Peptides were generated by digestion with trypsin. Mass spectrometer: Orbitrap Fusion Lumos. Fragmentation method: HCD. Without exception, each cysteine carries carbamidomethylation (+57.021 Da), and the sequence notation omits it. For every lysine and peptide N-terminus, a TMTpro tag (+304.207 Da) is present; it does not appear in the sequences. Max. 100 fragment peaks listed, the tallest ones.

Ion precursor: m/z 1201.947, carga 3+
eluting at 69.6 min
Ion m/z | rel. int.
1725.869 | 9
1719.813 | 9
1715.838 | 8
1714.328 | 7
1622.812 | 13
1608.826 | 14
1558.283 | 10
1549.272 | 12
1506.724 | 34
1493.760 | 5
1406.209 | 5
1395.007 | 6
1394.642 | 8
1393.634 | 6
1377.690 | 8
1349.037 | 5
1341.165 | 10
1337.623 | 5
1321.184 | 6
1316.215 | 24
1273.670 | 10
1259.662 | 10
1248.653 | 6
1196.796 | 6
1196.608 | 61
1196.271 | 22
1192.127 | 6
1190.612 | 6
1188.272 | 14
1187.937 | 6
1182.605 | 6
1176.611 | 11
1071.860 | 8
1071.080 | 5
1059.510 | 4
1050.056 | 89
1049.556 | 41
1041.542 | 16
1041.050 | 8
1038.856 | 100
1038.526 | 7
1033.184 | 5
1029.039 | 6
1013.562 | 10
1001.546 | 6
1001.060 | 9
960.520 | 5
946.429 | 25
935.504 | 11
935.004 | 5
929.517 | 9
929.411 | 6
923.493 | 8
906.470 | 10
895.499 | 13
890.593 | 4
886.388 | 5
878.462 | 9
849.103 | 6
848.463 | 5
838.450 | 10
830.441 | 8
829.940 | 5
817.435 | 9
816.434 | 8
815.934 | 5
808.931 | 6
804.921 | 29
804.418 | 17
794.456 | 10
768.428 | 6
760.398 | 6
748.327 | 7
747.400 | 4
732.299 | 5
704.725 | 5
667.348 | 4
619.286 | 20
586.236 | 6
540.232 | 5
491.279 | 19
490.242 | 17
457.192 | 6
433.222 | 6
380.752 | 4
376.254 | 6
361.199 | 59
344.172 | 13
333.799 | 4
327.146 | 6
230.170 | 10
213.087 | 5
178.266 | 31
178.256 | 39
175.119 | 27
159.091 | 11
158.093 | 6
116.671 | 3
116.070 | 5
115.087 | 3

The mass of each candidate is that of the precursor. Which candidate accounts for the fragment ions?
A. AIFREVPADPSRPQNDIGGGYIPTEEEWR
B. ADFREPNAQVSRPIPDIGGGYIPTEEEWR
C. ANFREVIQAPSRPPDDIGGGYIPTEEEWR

(B)

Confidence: 0.99
Fragment assignments:
ion	m/z
b16²⁺ isotope	1050.056
parent-NH3³⁺ isotope	1196.608
y2	361.199
b16²⁺	1049.556
y13	1506.724
y1	175.119
y7	946.429
parent-NH3³⁺	1196.271
y4	619.286
b2	491.279
y3	490.242
y2-NH3	344.172
a5	895.499
b26-NH3²⁺	1549.272
Imm-W	159.091
b14-NH3²⁺ isotope	935.504
y24²⁺	1341.165
b12²⁺	838.450
b4	794.456
b5-NH3	906.470
b13-NH3²⁺	878.462
b12-NH3²⁺ isotope	830.441
b5	923.493
y12 isotope	1394.642
b16-NH3²⁺	1041.050
y27³⁺	1038.526
y5	748.327
y7-NH3	929.411
y12	1393.634
b1	376.254
internal PTEE	457.192
internal FRE	433.222
b11²⁺	760.398
y1-NH3	158.093
internal PTEEE	586.236
b22-NH3²⁺	1321.184
b14-NH3²⁺	935.004
b12-NH3²⁺	829.940
b9²⁺	667.348
y8	1059.510